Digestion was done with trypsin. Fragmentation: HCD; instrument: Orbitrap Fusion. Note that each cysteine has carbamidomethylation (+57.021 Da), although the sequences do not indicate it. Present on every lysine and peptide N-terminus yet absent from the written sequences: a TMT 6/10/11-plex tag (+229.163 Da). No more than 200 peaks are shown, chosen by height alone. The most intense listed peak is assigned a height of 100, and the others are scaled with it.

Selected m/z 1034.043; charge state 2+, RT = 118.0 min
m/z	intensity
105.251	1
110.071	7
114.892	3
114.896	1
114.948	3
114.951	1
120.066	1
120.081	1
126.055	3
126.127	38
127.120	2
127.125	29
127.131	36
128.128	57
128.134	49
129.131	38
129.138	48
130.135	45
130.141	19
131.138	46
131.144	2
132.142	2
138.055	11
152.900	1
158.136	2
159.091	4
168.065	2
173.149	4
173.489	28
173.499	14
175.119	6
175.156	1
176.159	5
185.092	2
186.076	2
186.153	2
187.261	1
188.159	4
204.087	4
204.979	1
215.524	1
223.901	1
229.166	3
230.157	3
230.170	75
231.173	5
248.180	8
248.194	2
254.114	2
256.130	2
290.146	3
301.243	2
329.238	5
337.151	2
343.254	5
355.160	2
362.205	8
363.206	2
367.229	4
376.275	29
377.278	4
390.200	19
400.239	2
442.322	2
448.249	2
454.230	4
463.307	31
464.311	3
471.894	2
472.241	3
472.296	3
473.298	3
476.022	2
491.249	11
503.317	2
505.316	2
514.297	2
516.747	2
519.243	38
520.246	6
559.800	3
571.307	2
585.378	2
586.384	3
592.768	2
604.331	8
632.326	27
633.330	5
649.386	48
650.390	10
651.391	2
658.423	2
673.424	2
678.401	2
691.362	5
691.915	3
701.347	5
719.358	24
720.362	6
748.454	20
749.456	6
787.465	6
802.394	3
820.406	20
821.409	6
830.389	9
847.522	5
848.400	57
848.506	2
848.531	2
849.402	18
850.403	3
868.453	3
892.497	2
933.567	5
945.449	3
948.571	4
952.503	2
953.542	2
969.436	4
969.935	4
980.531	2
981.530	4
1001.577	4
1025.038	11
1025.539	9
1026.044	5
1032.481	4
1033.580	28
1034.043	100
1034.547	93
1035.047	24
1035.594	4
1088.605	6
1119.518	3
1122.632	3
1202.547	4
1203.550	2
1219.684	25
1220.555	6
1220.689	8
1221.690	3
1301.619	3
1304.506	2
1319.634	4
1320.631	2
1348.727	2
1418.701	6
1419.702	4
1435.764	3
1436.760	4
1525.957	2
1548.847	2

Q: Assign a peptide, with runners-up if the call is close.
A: {"CELSEPSSTVVWSK": "almost certain, 99%"}

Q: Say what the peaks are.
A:
* 126.127 = tag reporter
* 127.120 = tag reporter
* 127.125 = tag reporter
* 127.131 = tag reporter
* 128.128 = tag reporter
* 128.134 = tag reporter
* 129.131 = tag reporter
* 129.138 = tag reporter
* 130.135 = tag reporter
* 130.141 = tag reporter
* 131.138 = tag reporter
* 131.144 = tag reporter
* 132.142 = tag reporter iso1
* 159.091 = imm(W)
* 185.092 = int. PS
* 230.170 = cleaved tag
* 231.173 = cleaved tag iso1
* 362.205 = a1
* 363.206 = a1 iso1
* 376.275 = y1
* 377.278 = y1 iso1
* 390.200 = b1
* 463.307 = y2
* 464.311 = y2 iso1
* 472.241 = int. PSSTV
* 491.249 = a2
* 519.243 = b2
* 520.246 = b2 iso1
* 571.307 = int. PSSTVV
* 604.331 = a3
* 632.326 = b3
* 633.330 = b3 iso1
* 649.386 = y3
* 650.390 = y3 iso1
* 651.391 = y3 iso2
* 691.362 = a4
* 701.347 = b4-18
* 719.358 = b4
* 720.362 = b4 iso1
* 748.454 = y4
* 749.456 = y4 iso1
* 820.406 = a5
* 821.409 = a5 iso1
* 830.389 = b5-18
* 847.522 = y5
* 848.400 = b5
* 848.531 = y5 iso1
* 849.402 = b5 iso1
* 850.403 = b5 iso2
* 945.449 = b6
* 948.571 = y6
* 1025.038 = p-18(2+)
* 1025.539 = p-18(2+) iso1
* 1026.044 = p-18(2+) iso2
* 1034.043 = p(2+)
* 1034.547 = p(2+) iso1
* 1035.047 = p(2+) iso2
* 1119.518 = b8
* 1122.632 = y8
* 1202.547 = b9-18
* 1203.550 = b9-18 iso1
* 1219.684 = y9
* 1220.555 = b9
* 1220.689 = y9 iso1
* 1221.690 = y9 iso2
* 1301.619 = b10-18
* 1319.634 = b10
* 1320.631 = b10 iso1
* 1348.727 = y10
* 1418.701 = b11
* 1419.702 = b11 iso1
* 1435.764 = y11
* 1436.760 = y11 iso1
* 1548.847 = y12

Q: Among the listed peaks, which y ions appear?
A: y1, y2, y3, y4, y5, y6, y8, y9, y10, y11 and y12.